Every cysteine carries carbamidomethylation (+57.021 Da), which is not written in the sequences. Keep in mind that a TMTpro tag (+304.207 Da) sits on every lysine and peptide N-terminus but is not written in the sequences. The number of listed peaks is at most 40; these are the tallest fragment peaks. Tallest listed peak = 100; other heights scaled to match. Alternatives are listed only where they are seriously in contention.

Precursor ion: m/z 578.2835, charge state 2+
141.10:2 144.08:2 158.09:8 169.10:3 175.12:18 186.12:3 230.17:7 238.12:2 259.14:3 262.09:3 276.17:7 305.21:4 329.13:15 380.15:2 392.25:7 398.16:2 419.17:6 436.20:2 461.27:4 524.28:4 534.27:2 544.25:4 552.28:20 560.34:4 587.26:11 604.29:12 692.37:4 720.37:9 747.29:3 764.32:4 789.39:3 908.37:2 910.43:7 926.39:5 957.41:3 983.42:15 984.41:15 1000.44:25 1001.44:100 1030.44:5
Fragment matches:
m/z 158.09: y1-NH3
m/z 175.12: y1
m/z 259.14: y2-NH3
m/z 276.17: y2
m/z 305.21: tag ion
m/z 329.13: int(CPA)
m/z 392.25: b1
m/z 419.17: y3-NH3
m/z 436.20: y3
m/z 524.28: a2
m/z 534.27: b2-H2O
m/z 552.28: b2
m/z 587.26: y5-NH3
m/z 604.29: y5
m/z 692.37: a4
m/z 720.37: b4
m/z 747.29: y6-NH3
m/z 764.32: y6
Best match: SCPACTR (99%)
Modified residues: only the fixed ones
Monoisotopic mass: 1154.5497 Da
Error: +2.4 ppm
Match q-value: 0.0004
Protein match: Myeloperoxidase (Mpo, P11247)
Location: 289-295
Taxon: Mus musculus
Observed mass: 1154.552 Da
Residues the ladder does not order: P3-A4

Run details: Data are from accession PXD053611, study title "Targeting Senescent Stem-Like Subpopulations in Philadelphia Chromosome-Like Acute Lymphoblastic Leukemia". The biological material was derived from Mus musculus. Sample details: run type: fraction series; material: leukemia cells from xenograft; health: CRLF2-rearranged Ph-like B-cell acute lymphoblastic leukemia; treatment: ruxolitinib in vivo; extract: TiO2 phosphopeptide enrichment; mixed channels: ruxolitinib 0, 3, 7, 28, 56 days in two xenograft models; fraction: 19. Digestion: trypsin. Peptides were fragmented with HCD and the spectra were recorded on Q Exactive HF.